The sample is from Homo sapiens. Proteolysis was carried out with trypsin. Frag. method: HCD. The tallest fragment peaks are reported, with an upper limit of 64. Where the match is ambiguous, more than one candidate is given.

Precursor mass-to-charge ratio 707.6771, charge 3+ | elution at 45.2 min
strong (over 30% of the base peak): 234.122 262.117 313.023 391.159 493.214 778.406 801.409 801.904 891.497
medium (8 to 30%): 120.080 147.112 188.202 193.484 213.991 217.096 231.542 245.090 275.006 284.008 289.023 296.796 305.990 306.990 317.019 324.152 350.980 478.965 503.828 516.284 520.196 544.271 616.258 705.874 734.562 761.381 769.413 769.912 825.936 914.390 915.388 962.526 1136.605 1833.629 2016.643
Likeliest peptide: NFEEPPEAASSALALM(+15.99)NSVK, 0.90
PTMs: oxidation on M16 | Chemical formula: C91H145N23O33S | Intensity explained: 57% | Backbone bonds with an ion: 8 of 19 | From protein: Coiled-coil domain-containing protein 106 (CCDC106, Q9BWC9) | Protein positions: 43-62
Fragment ions:
| m/z | ion |
|---|---|
| 147.112 | y1 |
| 778.406 | y7 |
| 891.497 | y8 |
| 962.526 | y9 |
| 801.409 | y16++ |
| 262.117 | b2 |
| 391.159 | b3 |
| 520.196 | b4 |
| 914.390 | b8 |
| 761.381 | y7-NH3 |
| 769.413 | y16-CH4SO++ |
| 245.090 | b2-NH3 |
| 234.122 | a2 |
| 324.152 | int EPP |
| 120.080 | immonium F |
| 769.912 | y16-CH4SO++ isotope |
| 801.904 | y16++ isotope |
| 915.388 | b8 isotope |